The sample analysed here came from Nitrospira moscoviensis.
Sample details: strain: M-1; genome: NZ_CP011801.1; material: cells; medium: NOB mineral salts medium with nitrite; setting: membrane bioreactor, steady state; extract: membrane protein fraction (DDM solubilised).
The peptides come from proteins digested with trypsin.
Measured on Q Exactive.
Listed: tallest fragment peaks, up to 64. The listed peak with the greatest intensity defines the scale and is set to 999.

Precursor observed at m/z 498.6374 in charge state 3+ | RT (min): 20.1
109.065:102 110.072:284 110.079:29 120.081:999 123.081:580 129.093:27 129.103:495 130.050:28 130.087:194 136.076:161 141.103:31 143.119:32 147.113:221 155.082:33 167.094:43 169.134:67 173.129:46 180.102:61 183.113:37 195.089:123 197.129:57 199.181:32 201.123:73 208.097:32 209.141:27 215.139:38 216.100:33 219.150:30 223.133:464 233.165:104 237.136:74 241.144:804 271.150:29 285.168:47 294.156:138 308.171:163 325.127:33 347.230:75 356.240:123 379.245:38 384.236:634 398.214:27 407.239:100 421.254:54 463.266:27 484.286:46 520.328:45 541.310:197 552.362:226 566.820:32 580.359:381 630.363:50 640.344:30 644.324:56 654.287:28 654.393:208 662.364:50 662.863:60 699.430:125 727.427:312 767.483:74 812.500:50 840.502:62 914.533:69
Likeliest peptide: RAGVPVFIIGHVTK (99%)
PTMs: none | Chemical formula: C70H116N20O16 | Monoisotopic mass: 1492.8878 Da | Explained intensity: 74% | Backbone bonds with an ion: 10 of 13 | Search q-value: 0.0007 | Protein: DNA repair protein RadA (radA, A0A0K2GBC9) | Position in protein: 203-216 | Species: Nitrospira moscoviensis | Neutral mass: 1492.890 Da
Fragment ions: y1 at 147.113, y3 at 347.230, y4 at 484.286, y5 at 541.310, y6 at 654.393, y7 at 767.483, y8 at 914.533, b3 at 285.168, b4 at 384.236, b5^2 at 241.144, b6 at 580.359, b7 at 727.427, b8 at 840.502, y1-H2O at 129.103, y1-NH3 at 130.087, a4 at 356.240, a6 at 552.362, a7 at 699.430, internal GH-CO at 167.094, internal VP-CO at 169.134, internal VT-CO at 173.129, internal VT-H2O at 183.113, internal GH at 195.089, internal VP at 197.129, internal VT at 201.123, internal HV-CO at 209.141, internal HV at 237.136, internal GHV at 294.156, internal IGH at 308.171, internal IGHV at 407.239, internal IIGH at 421.254, imm(H) at 110.072, imm(F) at 120.081